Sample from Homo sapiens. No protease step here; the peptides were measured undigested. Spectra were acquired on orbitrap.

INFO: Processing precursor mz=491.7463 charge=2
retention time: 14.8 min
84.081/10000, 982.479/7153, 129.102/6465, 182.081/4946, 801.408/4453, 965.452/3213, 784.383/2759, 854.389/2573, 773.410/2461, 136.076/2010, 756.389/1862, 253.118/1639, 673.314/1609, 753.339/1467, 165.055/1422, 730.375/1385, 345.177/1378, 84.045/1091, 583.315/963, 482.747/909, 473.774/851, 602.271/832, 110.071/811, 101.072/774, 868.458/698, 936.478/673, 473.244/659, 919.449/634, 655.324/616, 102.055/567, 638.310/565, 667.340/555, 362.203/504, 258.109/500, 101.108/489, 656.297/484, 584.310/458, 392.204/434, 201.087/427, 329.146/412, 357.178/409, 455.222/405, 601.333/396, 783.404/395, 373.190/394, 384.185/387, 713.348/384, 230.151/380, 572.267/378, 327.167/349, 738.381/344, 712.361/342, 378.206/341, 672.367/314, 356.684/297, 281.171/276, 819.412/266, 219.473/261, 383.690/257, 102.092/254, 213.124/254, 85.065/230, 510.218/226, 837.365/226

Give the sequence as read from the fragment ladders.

At charge 2+, a precursor m/z of 491.7463 gives a neutral mass of 981.478 Da.

y series, C-terminal residue first, counted from water plus a proton (19.018):
y1 182.081: +163.063 = Y
y2 253.118: +71.037 = A
y4 510.218: +257.100 = tentatively A + W, or E + Q, order unknown
y5 638.310: +128.092 = K
y6 753.339: +115.029 = D
y7 854.389: +101.050 = T
Last y ion to MH+: 128.10 = K

b series (read from the N-terminus; start 1.007, a proton):
b2 230.151: +229.144 = tentatively K + T, order unknown
b3 345.177: +115.026 = D
b5 601.333: +256.156 = tentatively K + Q, order unknown
b6 730.375: +129.042 = E
b7 801.408: +71.033 = A
What remains between the final b ion and the whole peptide (MH+, less water)? 163.07 = Y

From b 601.333, y 510.218 and the neutral mass: 128.06 = Q

The matched sequence, KTDKQEAY, has a theoretical mass of 981.477 Da.

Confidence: near certain
Peak annotations: 84.08 [imm K-NH3], 982.48 [prec], 182.08 [y1], 801.41 [b7], 784.38 [b7-NH3], 854.39 [y7], 773.41 [a7], 136.08 [imm Y], 253.12 [y2], 753.34 [y6], 730.38 [b6], 345.18 [b3], 84.05 [imm E-H2O], 583.32 [b5-H2O], 482.75 [prec-H2O++], 101.07 [imm Q], 102.06 [imm E], 638.31 [y5], 101.11 [a1], 584.31 [b5-NH3], 392.20 [b7-H2O++], 329.15 [internal QEA], 357.18 [b6-NH3++], 601.33 [b5], 783.40 [b7-H2O], 713.35 [b6-NH3], 230.15 [b2], 327.17 [b3-H2O], 712.36 [b6-H2O], 356.68 [b6-H2O++], 213.12 [b2-NH3], 510.22 [y4], 837.37 [y7-NH3]